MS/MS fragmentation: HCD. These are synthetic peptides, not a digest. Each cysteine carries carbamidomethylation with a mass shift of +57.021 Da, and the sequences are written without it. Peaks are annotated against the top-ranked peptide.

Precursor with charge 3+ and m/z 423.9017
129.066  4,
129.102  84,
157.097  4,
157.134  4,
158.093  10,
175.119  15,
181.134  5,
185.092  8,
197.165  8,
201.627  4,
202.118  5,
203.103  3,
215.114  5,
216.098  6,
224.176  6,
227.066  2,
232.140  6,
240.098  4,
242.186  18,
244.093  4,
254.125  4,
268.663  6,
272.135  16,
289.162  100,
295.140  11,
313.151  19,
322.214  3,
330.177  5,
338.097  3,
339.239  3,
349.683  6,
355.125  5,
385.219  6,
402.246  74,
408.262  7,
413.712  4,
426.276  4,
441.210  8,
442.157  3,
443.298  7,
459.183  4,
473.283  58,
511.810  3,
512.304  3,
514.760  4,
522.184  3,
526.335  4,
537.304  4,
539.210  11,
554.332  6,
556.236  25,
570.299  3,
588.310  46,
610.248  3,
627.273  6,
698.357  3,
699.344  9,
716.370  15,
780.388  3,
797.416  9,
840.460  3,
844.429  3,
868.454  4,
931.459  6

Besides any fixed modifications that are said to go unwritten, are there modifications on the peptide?
None to report.

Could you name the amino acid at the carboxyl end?
Arginine, symbol R.

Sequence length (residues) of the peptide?
It contains 12 residues.

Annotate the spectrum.
y_1 at 175.119; y_2 at 232.140; y_3 at 289.162; y_4 at 402.246; y_4++ at 201.627; y_5 at 473.283; y_6 at 588.310; y_7 at 716.370; y_8 at 844.429; y_9 at 931.459; y_10++ at 514.760; b_2 at 242.186; b_3 at 339.239; b_5 at 554.332; b_7 at 797.416; b_8 at 868.454; y_1-NH3 at 158.093; y_2-NH3 at 215.114; y_3-NH3 at 272.135; y_4-NH3 at 385.219; y_6-H2O at 570.299; y_7-H2O at 698.357; y_7-NH3 at 699.344; y_7-H2O++ at 349.683; y_8-H2O++ at 413.712; b_2-H2O at 224.176; b_3-NH3 at 322.214; b_4-H2O at 408.262; b_5-NH3 at 537.304; b_5-H2O++ at 268.663; b_7-NH3 at 780.388; a_5 at 526.335; a_8 at 840.460; internal PS-CO at 157.097; internal PS at 185.092; internal SQ at 216.098; internal QD at 244.093; internal PSQ-H2O at 295.140; internal PSQ at 313.151; internal PSQQ at 441.210; internal SQQD at 459.183; internal PSQQD at 556.236; internal PSQQDA at 627.273

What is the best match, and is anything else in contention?
  KIPSQQDALGGR: secure

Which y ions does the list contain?
y1, y2, y3, y4, y5, y6, y7, y8, y9 and y10.

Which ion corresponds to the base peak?
Ion y_3 is the peak at m/z 289.162: the last 3 residues (GGR), charge 1+.